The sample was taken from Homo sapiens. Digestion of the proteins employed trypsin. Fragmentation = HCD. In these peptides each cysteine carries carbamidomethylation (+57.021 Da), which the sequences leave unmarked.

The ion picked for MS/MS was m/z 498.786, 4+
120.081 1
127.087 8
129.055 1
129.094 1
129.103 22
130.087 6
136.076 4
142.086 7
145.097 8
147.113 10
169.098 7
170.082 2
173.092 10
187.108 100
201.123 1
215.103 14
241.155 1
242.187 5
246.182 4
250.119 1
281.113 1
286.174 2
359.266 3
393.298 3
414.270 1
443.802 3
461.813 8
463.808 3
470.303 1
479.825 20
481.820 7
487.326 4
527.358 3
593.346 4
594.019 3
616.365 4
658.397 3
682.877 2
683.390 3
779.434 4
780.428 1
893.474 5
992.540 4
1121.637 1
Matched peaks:
| m/z | ion |
|---|---|
| 147.113 | y1 |
| 246.182 | y2 |
| 359.266 | y3 |
| 487.326 | y4 |
| 616.365 | y5 |
| 779.434 | y6 |
| 893.474 | y7 |
| 992.540 | y8 |
| 682.877 | y11++ |
| 593.346 | y15+++ |
| 215.103 | b2 |
| 129.103 | y1-H2O |
| 130.087 | y1-NH3 |
| 470.303 | y4-NH3 |
| 187.108 | a2 |
| 145.097 | int(TA-CO) |
| 173.092 | int(TA) |
| 201.123 | int(VT) |
| 242.187 | int(LK) |
| 286.174 | int(TAL) |
| 414.270 | int(TALK) |
| 136.076 | immonium Y |
Match: DVTALKIMKVNYEQIVK (0.99)
Monoisotopic mass: 1991.1125 Da
Matched intensity: 71%
Cleavages seen: 10 of 16
From protein: Max-like protein X (MLX, Q9UH92)
Observed mass: 1991.115 Da
Order not shown by the fragments: D1-V2, T3-K6, I7-K9